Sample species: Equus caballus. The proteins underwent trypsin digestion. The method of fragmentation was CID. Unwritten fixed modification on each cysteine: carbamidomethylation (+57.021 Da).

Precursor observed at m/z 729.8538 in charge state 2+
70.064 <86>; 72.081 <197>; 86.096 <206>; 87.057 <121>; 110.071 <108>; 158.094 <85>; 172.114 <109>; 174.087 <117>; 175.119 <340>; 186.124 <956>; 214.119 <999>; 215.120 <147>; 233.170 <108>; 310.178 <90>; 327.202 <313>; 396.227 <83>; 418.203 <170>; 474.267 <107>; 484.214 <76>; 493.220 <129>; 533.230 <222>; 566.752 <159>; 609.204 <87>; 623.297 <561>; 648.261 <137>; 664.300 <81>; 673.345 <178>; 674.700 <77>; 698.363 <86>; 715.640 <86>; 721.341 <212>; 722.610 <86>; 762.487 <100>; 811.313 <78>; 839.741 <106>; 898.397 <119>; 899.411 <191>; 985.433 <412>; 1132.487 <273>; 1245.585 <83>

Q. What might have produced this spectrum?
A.
  NVLFSHLDDNER (firm)

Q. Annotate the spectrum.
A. b2 = 214.119, a2 = 186.124, y10²⁺ = 623.297, y8 = 985.433, y1 = 175.119, b3 = 327.202, y9 = 1132.487, y4 = 533.230, parent-NH3²⁺ = 721.341, imm(L/I) = 86.096, imm(V) = 72.081, y3 = 418.203, y9²⁺ = 566.752, y5 = 648.261, y8²⁺ = 493.220, a1 = 87.057, y7 = 898.397, imm(H) = 110.071, b4 = 474.267, b3-NH3 = 310.178, b6 = 698.363, y1-NH3 = 158.094, y10 = 1245.585, y8-H2O²⁺ = 484.214

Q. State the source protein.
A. cAMP-dependent protein kinase type I-alpha regulatory subunit (PRKAR1A, A0A9L0TGY4), residues 138 to 149; the same sequence is also encoded elsewhere (other genes: 1).

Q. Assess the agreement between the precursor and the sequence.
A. The theoretical m/z is 729.8522, which gives an error of +2.2 ppm.

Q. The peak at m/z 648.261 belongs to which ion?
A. Ion y5 is the peak at m/z 648.261: the last 5 residues (DDNER), charge 1+.

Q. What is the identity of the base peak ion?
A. That's b2 at m/z 214.119, in other words the first 2 residues (NV), charge 1+.